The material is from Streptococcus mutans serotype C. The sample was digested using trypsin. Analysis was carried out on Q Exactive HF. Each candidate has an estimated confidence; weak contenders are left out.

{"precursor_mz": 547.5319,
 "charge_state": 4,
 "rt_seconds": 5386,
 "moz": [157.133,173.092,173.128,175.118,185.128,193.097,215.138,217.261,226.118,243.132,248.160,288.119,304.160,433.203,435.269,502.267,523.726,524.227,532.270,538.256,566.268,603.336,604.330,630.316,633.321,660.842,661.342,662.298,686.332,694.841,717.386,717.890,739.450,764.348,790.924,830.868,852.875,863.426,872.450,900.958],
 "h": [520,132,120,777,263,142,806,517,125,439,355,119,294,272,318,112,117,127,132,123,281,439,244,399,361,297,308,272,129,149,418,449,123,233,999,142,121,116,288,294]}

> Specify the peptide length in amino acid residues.
18 residues in total.

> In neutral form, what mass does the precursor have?
Neutral mass: 2186.098 Da; formula: (m/z − 1.00728) × 4.

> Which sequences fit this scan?
IEGSGYFLDKIEREDFLR
Confidence: almost certain

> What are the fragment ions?
* 790.924 = y12^2
* 215.138 = a2
* 175.118 = y1
* 717.890 = y11^2 M+1
* 603.336 = y9^2
* 243.132 = b2
* 717.386 = y11^2
* 435.269 = y3
* 661.342 = y10^2 M+1
* 660.842 = y10^2
* 900.958 = y14^2
* 872.450 = y13^2

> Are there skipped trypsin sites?
Yes; the enzyme missed 2, after K10 and R13.

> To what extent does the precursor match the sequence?
Theoretical m/z 547.5325; mass error -1.0 ppm.

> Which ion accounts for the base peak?
m/z 790.924 is labelled y12^2, which refers to the last 12 residues (FLDKIEREDFLR), charge 2+.

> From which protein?
CRISPR-associated endonuclease Cas9 (cas9, Q8DTE3), residues 383 to 400.